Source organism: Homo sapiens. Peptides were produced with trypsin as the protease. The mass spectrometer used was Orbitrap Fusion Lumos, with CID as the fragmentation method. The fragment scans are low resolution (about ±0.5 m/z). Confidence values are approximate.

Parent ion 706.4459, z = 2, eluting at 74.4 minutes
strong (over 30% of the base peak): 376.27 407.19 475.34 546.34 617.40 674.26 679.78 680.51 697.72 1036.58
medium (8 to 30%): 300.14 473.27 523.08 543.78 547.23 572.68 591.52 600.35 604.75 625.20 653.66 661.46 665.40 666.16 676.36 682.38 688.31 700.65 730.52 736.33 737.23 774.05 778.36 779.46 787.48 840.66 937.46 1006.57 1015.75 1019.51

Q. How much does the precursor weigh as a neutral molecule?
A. With 1.00728 as the proton mass, (m/z − 1.00728) × 2 = 1410.877 Da.

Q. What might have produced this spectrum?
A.
* VLIANNGIAAVK[TMT6plex] [99%]

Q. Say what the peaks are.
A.
376.27 → y1
475.34 → y2
543.78 → y9++
546.34 → y3
547.23 → y3 isotope
600.35 → y4-NH3 or y10++
617.40 → y4
625.20 → b6
665.40 → b7-NH3
682.38 → b7
697.72 → parent-H2O++
730.52 → y5
778.36 → b8-NH3
779.46 → b8-NH3 isotope
787.48 → y6
937.46 → b10
1019.51 → b11-NH3
1036.58 → b11